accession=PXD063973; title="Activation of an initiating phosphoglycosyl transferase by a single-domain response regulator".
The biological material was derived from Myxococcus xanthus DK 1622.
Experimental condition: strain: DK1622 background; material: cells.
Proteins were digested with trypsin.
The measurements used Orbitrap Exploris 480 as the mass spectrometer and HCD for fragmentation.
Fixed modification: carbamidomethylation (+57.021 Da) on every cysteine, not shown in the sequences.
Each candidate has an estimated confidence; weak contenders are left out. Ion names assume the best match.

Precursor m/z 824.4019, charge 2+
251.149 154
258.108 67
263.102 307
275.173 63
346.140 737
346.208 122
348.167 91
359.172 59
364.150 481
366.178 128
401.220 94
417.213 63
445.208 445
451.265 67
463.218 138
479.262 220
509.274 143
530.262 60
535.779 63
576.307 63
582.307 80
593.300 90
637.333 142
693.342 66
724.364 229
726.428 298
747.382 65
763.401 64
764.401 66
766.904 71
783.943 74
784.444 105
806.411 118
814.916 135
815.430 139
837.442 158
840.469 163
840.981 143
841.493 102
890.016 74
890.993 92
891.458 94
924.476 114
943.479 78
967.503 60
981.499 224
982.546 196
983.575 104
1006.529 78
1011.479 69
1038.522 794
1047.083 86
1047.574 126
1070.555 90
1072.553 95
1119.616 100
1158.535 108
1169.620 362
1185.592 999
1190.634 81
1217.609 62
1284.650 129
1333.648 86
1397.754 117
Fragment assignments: b2 263.102 | y2 275.173 | b3-H2O 346.140 | y3 346.208 | b3 364.150 | b4-H2O 445.208 | b4 463.218 | y4 509.274 | y12 2+ 593.300 | y6 637.333 | y7 724.364 | y15 2+ 766.904 | y8 837.442 | y9 924.476 | y10 981.499 | b10 1011.479 | y11 1038.522 | y12 1185.592 | y13 1284.650
Suggested sequence: DFTVFGGSLSGAYAQK
Confidence in the match: 0.99
Modifications: none
Elemental formula: C75H110N18O24
Calculated monoisotopic mass: 1646.7940 Da
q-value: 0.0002
Protein match: Propionyl-CoA carboxylase beta chain (pccB, Q1DDA0)
Residues: 98-113
Species: Myxococcus xanthus
Precursor neutral mass: 1646.789 Da
Order not fixed by the main ion series: G11-A12, Q15-K16